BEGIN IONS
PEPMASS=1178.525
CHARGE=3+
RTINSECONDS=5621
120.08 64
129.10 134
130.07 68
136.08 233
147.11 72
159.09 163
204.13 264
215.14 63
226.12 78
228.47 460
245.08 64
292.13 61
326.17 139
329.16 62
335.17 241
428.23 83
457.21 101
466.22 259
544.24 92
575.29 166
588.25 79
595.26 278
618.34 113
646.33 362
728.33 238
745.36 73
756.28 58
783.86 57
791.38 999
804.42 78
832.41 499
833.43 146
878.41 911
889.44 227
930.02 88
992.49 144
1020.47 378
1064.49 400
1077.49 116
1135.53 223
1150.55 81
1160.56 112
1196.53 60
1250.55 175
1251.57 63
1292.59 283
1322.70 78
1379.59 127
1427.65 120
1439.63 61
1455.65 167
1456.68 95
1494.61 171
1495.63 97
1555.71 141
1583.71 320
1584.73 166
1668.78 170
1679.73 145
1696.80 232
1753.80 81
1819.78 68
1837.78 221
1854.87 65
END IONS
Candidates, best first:
1) DGRVFAWGMGTNYQLGTGQDEDAWSPVEMMGK [secure]
Molecular formula: C153H225N41O50S3; Theoretical neutral mass: 3532.5486 Da; Intensity explained: 80%; Backbone bonds with an ion: 26 of 31; Order not shown by the fragments: D1-R3, T11-N12, G18-Q19, P26-V27
Ions assigned:
- 147.11: y1+
- 204.13: y2+
- 335.17: y3+
- 466.22: y4+
- 595.26: y5+
- 791.38: y7+
- 878.41: y8+
- 1064.49: y9+
- 1135.53: y10+
- 1250.55: y11+
- 1379.59: y12+
- 1494.61: y13+
- 1679.73: y15+
- 1837.78: y17+
- 329.16: b3+
- 428.23: b4+
- 575.29: b5+
- 646.33: b6+
- 832.41: b7+
- 889.44: b8+
- 1020.47: b9+
- 1077.49: b10+
- 1292.59: b12+
- 1455.65: b13+
- 728.33: b13++
- 1583.71: b14+
- 1696.80: b15+
- 1753.80: b16+
- 1854.87: b17+
- 129.10: y1-H2O+
- 1819.78: y17-H2O+
- 618.34: a6+
- 804.42: a7+
- 1427.65: a13+
- 1555.71: a14+
- 245.08: int. DE
- 292.13: int. YQ
- 326.17: int. PVE
- 457.21: int. PVEM
- 588.25: int. PVEMM
- 120.08: immonium F
- 136.08: immonium Y
- 159.09: immonium W

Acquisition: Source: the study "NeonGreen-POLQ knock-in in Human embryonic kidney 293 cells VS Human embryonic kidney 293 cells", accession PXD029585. The sample material stems from Homo sapiens. Recorded for this sample: strain: HEK-293T; material: nuclear extract; extract: mNeonGreen-Trap immunoprecipitation. The sample was digested using trypsin. Data were collected with HCD fragmentation on Orbitrap Exploris 480.